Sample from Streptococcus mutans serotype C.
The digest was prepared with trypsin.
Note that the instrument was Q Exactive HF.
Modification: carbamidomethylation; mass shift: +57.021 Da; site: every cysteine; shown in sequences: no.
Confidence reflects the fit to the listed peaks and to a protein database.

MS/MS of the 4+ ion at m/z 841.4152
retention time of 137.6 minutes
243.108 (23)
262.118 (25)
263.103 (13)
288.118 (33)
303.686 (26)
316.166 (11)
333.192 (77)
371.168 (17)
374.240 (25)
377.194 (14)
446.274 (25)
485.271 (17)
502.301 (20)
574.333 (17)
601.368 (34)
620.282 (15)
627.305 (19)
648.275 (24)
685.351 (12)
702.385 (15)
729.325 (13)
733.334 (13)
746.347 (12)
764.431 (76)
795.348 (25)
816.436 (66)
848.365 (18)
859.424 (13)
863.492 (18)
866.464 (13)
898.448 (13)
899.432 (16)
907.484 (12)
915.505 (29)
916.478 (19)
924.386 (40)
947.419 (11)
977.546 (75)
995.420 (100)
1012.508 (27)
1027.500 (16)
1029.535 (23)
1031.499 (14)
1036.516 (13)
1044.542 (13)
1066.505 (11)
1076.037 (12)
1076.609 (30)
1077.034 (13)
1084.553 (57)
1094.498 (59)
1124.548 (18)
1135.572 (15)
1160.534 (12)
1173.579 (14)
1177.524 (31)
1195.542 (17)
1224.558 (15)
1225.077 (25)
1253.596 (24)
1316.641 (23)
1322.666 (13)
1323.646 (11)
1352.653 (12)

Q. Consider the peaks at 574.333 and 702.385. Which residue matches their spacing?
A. The spacing of 128.052 matches glutamine (Q), whose residue mass is 128.059.

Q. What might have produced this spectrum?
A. FDFTHFEAVTPEELRQIEEEVNQQIWK
Match probability: 0.99

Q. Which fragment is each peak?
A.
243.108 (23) [internal NQ]
262.118 (25) [?]
263.103 (13) [b2]
288.118 (33) [?]
303.686 (26) [?]
316.166 (11) [y2-NH3]
333.192 (77) [y2]
371.168 (17) [internal NQQ]
374.240 (25) [?]
377.194 (14) [?]
446.274 (25) [y3]
485.271 (17) [?]
502.301 (20) [?]
574.333 (17) [y4]
601.368 (34) [?]
620.282 (15) [a5]
627.305 (19) [?]
648.275 (24) [b5]
685.351 (12) [?]
702.385 (15) [y5]
729.325 (13) [?]
733.334 (13) [?]
746.347 (12) [?]
764.431 (76) [?]
795.348 (25) [b6]
816.436 (66) [y6]
848.365 (18) [?]
859.424 (13) [?]
863.492 (18) [?]
866.464 (13) [?]
898.448 (13) [?]
899.432 (16) [?]
907.484 (12) [?]
915.505 (29) [y7]
916.478 (19) [?]
924.386 (40) [b7]
947.419 (11) [?]
977.546 (75) [?]
995.420 (100) [b8]
1012.508 (27) [?]
1027.500 (16) [y16-NH3++]
1029.535 (23) [?]
1031.499 (14) [?]
1036.516 (13) [?]
1044.542 (13) [y8]
1066.505 (11) [?]
1076.037 (12) [y17-NH3++]
1076.609 (30) [?]
1077.034 (13) [?]
1084.553 (57) [y17++]
1094.498 (59) [b9]
1124.548 (18) [?]
1135.572 (15) [?]
1160.534 (12) [?]
1173.579 (14) [y9]
1177.524 (31) [b10-H2O]
1195.542 (17) [b10]
1224.558 (15) [b20++]
1225.077 (25) [?]
1253.596 (24) [?]
1316.641 (23) [?]
1322.666 (13) [?]
1323.646 (11) [?]
1352.653 (12) [?]
Apparently also in the isolation window: FNLENQLGITADMVNVYVQNIK (3+), giving 262.118: b2, 374.240: y3, 502.301: y4, 601.368: y5, 746.347: b6, 764.431: y6, 859.424: b7, 863.492: y7, 977.546: y8, 1029.535: b9, 1076.609: y9, 1316.641: b12, 1322.666: y11